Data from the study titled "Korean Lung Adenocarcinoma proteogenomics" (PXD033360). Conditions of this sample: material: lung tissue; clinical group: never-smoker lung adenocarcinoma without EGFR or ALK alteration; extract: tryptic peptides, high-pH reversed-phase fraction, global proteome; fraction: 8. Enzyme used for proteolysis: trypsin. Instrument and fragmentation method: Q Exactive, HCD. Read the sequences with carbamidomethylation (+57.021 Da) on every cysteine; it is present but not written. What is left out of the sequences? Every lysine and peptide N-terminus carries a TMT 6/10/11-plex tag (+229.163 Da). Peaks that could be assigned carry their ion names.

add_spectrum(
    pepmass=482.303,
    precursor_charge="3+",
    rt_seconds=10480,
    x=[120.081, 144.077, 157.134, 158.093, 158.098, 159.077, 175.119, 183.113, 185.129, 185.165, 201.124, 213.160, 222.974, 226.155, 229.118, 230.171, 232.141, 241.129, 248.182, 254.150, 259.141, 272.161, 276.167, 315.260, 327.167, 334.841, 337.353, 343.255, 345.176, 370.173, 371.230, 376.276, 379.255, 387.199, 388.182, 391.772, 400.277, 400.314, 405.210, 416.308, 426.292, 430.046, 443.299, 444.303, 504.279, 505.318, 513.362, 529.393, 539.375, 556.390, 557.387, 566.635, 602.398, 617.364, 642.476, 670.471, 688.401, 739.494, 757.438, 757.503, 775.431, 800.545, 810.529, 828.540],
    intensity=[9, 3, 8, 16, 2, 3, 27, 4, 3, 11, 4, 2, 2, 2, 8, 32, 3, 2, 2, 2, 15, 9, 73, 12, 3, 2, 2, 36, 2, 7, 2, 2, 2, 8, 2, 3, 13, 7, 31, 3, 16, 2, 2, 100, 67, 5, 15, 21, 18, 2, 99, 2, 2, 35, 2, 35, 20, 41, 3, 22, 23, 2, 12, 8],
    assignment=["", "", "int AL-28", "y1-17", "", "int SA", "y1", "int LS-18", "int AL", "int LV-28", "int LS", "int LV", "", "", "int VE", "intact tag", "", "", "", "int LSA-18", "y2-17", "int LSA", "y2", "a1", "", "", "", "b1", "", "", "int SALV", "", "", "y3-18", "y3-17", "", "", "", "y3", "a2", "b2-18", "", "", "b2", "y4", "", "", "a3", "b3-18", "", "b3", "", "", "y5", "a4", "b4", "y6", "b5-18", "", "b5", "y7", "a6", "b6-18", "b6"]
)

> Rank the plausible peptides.
ITLLSALVETR
Reliability: 0.99
Also possible: n/a

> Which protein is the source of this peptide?
Alpha-1-antichymotrypsin (SERPINA3, P01011), residues 380 to 390.

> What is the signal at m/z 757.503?
m/z: 757.503 | Ion: b5 | Description: the first 5 residues (ITLLS), charge 1+

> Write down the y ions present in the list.
y1, y2, y3, y4, y5, y6 and y7.

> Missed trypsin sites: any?
Count: 0.